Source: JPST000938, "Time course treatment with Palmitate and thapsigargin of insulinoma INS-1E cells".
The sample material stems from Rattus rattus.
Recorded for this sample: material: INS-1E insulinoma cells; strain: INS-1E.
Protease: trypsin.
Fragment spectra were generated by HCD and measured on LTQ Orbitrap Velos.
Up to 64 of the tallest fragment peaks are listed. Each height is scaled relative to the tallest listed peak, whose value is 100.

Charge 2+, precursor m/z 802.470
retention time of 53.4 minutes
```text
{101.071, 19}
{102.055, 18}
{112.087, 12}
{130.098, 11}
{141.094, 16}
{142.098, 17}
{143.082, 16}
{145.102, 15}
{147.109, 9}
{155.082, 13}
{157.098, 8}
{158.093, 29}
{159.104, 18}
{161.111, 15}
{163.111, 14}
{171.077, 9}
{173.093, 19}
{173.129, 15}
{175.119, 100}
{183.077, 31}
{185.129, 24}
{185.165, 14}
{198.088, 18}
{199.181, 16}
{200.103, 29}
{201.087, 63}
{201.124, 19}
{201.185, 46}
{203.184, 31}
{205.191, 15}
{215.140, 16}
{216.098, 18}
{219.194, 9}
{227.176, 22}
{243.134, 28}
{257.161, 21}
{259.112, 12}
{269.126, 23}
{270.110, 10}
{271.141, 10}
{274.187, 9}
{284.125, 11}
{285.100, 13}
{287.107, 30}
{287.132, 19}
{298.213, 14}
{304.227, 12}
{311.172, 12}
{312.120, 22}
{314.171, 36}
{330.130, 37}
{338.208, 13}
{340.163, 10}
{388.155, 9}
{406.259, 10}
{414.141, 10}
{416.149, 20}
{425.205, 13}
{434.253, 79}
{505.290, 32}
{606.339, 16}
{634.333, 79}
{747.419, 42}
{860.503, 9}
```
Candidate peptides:
1. [iTRAQ8plex]-EAELLAAQSLVR	near certain, 99%
Modifications: an iTRAQ 8-plex tag on the N-terminus
Formula: C63[13C]7H122N19[15N]O22
Theoretical neutral mass: 1602.9248 Da
Explained intensity: 41%
Labelled peaks: 101.071 Q immonium, 102.055 E immonium, 112.087 R-17 immonium, 158.093 y1-17, 175.119 y1, 257.161 y2-17, 269.126 int(AQS-18), 271.141 int(AAQ), 274.187 y2, 287.132 int(AQS), 298.213 int(LLA), 314.171 int(AEL), 406.259 a1, 434.253 b1, 505.290 b2, 606.339 a3, 634.333 b3, 747.419 b4, 860.503 b5